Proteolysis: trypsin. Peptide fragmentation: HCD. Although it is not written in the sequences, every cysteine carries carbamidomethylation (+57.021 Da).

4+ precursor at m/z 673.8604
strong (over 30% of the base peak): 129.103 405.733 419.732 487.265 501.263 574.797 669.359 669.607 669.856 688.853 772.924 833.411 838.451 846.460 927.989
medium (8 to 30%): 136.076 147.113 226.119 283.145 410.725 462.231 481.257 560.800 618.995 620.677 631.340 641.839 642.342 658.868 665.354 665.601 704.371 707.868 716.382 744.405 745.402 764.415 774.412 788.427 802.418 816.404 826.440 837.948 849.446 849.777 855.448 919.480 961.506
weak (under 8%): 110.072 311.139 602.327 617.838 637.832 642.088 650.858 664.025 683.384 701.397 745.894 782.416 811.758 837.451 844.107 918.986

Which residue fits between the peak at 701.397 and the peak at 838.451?
The spacing comes out at 137.054. That corresponds to histidine (H), residue mass 137.059.

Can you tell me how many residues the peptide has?
The peptide has 22 residues.

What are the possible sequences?
SKDRITHYFIDLNKKENKNSNK
Confidence: 99%

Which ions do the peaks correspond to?
- 147.113: y1
- 462.231: y4
- 704.371: y6
- 833.411: y7
- 961.506: y8
- 481.257: y8++
- 602.327: y10++
- 658.868: y11++
- 716.382: y12++
- 772.924: y13++
- 846.460: y14++
- 927.989: y15++
- 618.995: y15+++
- 826.440: y20+++
- 487.265: b4
- 701.397: b6
- 838.451: b7
- 419.732: b7++
- 501.263: b8++
- 574.797: b9++
- 631.340: b10++
- 688.853: b11++
- 745.402: b12++
- 802.418: b13++
- 620.677: b15+++
- 744.405: b18+++
- 782.416: b19+++
- 849.446: b21+++
- 129.103: y1-H2O
- 707.868: y12-NH3++
- 764.415: y13-NH3++
- 837.451: y14-H2O++
- 837.948: y14-NH3++
- 918.986: y15-H2O++
- 919.480: y15-NH3++
- 683.384: b6-H2O
- 410.725: b7-H2O++
- 669.359: prec-H2O++++
- 669.607: prec-NH3++++
- 283.145: int YF-CO
- 311.139: int YF
- 110.072: H immonium
- 136.076: Y immonium
- 669.856: prec-NH3++++ isotope
- 849.777: b21+++ isotope